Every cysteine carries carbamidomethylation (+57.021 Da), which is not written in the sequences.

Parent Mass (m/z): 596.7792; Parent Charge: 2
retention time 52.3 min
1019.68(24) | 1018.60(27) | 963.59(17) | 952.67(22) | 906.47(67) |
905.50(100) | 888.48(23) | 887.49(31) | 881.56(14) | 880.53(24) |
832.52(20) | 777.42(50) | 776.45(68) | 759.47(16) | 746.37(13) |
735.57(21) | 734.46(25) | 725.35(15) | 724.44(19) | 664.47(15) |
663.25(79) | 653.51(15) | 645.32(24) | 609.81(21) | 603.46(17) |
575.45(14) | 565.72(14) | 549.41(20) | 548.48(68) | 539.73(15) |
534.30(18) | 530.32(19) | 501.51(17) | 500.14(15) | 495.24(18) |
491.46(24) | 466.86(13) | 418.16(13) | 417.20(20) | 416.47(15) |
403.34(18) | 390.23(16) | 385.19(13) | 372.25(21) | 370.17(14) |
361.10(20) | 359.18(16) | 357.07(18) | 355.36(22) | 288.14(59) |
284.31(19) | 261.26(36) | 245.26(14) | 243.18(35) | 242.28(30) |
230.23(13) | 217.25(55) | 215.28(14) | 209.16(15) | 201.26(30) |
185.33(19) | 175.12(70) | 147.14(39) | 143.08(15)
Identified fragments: y_1 = 175.12 | y_2 = 288.14 | y_5 = 603.46 | y_8(2+) = 466.86 | b_2 = 261.26 | b_3 = 390.23 | b_7 = 776.45 | b_8 = 905.50 | b_9 = 1018.60 | b_2-H2O = 243.18 | b_3-H2O = 372.25 | b_8-H2O = 887.49 | b_8 iso1 = 906.47
Best candidate: MEELSADEIR
How sure: 0.95
Alternative assignments: none in contention
Elemental formula: C48H81N13O20S
Monoisotopic mass: 1191.5442 Da
Precursor error: -0.3 ppm
Intensity explained: 33%
Species: Homo sapiens
Observed mass: 1191.544 Da
Residues whose order the peaks leave open: M1-E2, L4-S5, A6-D7

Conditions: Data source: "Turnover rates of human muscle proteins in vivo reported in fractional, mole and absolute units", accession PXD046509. The sample under study is from Homo sapiens. Experimental condition: material: vastus lateralis muscle; clinical group: healthy, physically active; treatment: daily deuterium oxide (D2O) intake; time: day 8 of D2O intake. Digestion of the proteins employed trypsin. Instrument and fragmentation method: Q Exactive HF, HCD. MS2 resolution: low (0.5 m/z tolerance).